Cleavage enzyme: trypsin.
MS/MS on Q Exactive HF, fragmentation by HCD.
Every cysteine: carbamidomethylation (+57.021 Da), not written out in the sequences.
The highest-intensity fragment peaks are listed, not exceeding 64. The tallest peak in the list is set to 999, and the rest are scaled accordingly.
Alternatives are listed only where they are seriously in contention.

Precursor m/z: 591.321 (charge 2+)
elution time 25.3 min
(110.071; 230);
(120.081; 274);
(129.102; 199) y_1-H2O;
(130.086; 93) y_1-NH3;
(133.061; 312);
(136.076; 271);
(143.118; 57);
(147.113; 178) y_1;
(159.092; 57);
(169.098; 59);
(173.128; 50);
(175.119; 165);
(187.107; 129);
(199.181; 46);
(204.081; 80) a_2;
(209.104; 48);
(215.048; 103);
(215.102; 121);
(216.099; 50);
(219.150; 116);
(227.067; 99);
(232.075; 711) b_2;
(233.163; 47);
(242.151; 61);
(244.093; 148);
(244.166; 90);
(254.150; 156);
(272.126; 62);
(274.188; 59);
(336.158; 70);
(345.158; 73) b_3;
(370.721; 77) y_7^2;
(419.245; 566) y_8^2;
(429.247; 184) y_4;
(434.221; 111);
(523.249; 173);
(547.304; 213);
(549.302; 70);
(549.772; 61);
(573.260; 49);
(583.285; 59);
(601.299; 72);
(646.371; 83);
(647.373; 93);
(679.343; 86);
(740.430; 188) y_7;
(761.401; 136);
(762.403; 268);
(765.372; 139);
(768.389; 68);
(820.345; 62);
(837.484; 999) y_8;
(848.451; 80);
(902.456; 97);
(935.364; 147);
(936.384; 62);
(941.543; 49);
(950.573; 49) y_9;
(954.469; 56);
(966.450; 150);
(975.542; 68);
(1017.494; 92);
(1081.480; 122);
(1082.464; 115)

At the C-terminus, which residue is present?
Lysine, symbol K.

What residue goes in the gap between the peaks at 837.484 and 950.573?
The gap comes to 113.089. The residue that fits is leucine or isoleucine (L/I), residue mass 113.084.

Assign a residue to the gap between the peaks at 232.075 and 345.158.
That is a gap of 113.083, so it matches leucine or isoleucine (L/I) (residue mass 113.084).

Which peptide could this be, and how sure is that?
ACIPPTIPNAK - secure, 99%
Another precursor seems to contribute: VDGM(ox)DVLCVR, 2+, precursor 590.27. Ions: y_1 175.119, b_2 215.102, b_3 272.126, y_2 274.188, y_3 434.221, y_4 547.304, y_5 646.371, y_6 761.401